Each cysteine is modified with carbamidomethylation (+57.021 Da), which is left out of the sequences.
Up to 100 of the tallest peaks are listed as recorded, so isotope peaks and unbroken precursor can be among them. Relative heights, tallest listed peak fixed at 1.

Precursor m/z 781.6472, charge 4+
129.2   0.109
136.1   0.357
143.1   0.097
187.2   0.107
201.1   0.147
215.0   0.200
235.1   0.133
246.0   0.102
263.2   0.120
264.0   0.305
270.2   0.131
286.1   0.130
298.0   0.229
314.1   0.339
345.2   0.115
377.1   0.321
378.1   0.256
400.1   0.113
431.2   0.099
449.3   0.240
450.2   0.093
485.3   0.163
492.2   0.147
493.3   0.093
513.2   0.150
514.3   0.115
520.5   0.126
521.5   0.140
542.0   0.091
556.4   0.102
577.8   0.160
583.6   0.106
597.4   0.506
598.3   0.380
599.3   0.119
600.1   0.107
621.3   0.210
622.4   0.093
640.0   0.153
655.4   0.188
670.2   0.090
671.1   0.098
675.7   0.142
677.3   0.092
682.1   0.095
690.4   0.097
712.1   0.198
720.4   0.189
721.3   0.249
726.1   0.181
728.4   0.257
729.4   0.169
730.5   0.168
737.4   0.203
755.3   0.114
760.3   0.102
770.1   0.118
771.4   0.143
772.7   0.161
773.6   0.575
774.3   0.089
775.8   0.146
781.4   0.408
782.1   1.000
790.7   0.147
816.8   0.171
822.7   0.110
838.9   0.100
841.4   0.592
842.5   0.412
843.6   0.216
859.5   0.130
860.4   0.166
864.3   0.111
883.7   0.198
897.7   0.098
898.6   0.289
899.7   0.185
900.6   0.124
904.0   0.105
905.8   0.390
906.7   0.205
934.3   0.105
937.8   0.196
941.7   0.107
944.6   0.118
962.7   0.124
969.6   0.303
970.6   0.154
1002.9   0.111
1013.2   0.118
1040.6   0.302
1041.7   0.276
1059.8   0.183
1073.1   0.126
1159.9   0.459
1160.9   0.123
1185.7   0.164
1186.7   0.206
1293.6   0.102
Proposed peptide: VDVYAEEPSEELRGVPAEIAAGSVTLHER
Posterior probability: 99%
Alternative assignments: -
PTMs: none | Formula: C135H215N37O48 | Calculated mass: 3122.5520 Da | Matched intensity: 30% | Backbone bonds with an ion: 12 of 28 | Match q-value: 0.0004 | Measured neutral mass: 3122.560 Da
Fragment annotation: 841.4 = y7+, 773.6 = y22+++, 1159.9 = y22++, 842.5 = y7+ iso1, 136.1 = immonium Y, 314.1 = b3+, 969.6 = y9+, 1040.6 = y10+, 898.6 = y8+, 215.0 = b2+, 937.8 = y26+++, 655.4 = y5+, 899.7 = y8+ iso1, 726.1 = y14++, 816.8 = y23+++, 1185.7 = b23++, 485.3 = y9++, 970.6 = y9+ iso1, 775.8 = y15++, 286.1 = y2-H2O+ or a3+, 187.2 = a2+, 677.3 = b6+

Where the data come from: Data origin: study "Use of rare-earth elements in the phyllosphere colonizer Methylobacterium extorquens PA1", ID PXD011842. Sample: Methylorubrum extorquens PA1. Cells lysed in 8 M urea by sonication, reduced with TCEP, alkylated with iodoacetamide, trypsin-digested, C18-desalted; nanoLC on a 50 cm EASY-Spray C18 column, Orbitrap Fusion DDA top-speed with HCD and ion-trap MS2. Recorded for this sample: strain: PA1; material: bacterial cells. The protein sample was treated with trypsin for digestion. Instrument: Orbitrap Fusion, HCD. Fragment masses are of low resolution, good to about 0.5 m/z.